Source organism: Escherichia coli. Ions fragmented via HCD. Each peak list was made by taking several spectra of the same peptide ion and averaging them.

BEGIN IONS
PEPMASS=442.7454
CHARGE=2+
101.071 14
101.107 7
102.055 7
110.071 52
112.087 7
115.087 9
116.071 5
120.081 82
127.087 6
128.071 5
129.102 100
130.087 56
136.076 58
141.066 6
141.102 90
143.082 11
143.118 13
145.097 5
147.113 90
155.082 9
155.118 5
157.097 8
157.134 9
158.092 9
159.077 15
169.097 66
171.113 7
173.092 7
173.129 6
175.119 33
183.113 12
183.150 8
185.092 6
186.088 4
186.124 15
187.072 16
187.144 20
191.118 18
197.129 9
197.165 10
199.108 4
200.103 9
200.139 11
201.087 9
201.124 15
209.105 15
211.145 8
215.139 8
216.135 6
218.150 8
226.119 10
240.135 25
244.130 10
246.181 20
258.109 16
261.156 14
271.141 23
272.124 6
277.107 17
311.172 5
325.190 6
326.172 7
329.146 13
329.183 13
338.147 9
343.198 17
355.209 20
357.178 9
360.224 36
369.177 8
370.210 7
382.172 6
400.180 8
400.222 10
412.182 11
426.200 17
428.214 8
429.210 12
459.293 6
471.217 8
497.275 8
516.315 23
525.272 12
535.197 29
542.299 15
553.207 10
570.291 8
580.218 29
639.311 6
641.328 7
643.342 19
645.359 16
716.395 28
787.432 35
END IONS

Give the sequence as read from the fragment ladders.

A precursor at m/z 442.7454 with charge 2+ means a neutral mass of 883.476 Da.

y ladder, read from the C-terminal end, beginning with water plus a proton (19.018):
y1 147.113: +128.095 = K
y2 246.181: +99.068 = V
y3 360.224: +114.043 = N
y4 459.293: +99.069 = V
y5 516.315: +57.022 = G
y6 645.359: +129.044 = E
y7 716.395: +71.036 = A
y8 787.432: +71.037 = A
Delta (MH+ - last y): 97.05 = P

b series | from N-terminus | start H+ (1.007):
b2 169.097: +168.090 = a gap that could be A + P
b3 240.135: +71.038 = A
b4 369.177: +129.042 = E
b5 426.200: +57.023 = G
b6 525.272: +99.072 = V
b7 639.311: +114.039 = N
Interval from the last b ion to the full peptide (MH+ less H2O): 227.16 = a gap that could be K + V

Assigned peptide PAAEGVNVK, theoretical mass 883.476 Da.

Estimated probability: 0.99
Explained peaks: 147.113 [y1 +K]; 246.181 [y2 +V]; 360.224 [y3 +N]; 459.293 [y4 +V]; 516.315 [y5 +G]; 645.359 [y6 +E]; 716.395 [y7 +A]; 787.432 [y8 +A]; 169.097 [b2 +PA]; 240.135 [b3 +A]; 369.177 [b4 +E]; 426.200 [b5 +G]; 525.272 [b6 +V]; 639.311 [b7 +N]; 129.102 [y1-H2O]; 130.087 [y1-NH3]; 343.198 [y3-NH3]; 141.102 [a2]; 497.275 [a6]; 258.109 [internal AEG]; 271.141 [internal GVN]; 272.124 [internal AAE]; 329.146 [internal AAEG]; 357.178 [internal AEGV]; 370.210 [internal GVNV]; 400.180 [internal EGVN]; 101.107 [immonium K]; 102.055 [immonium E]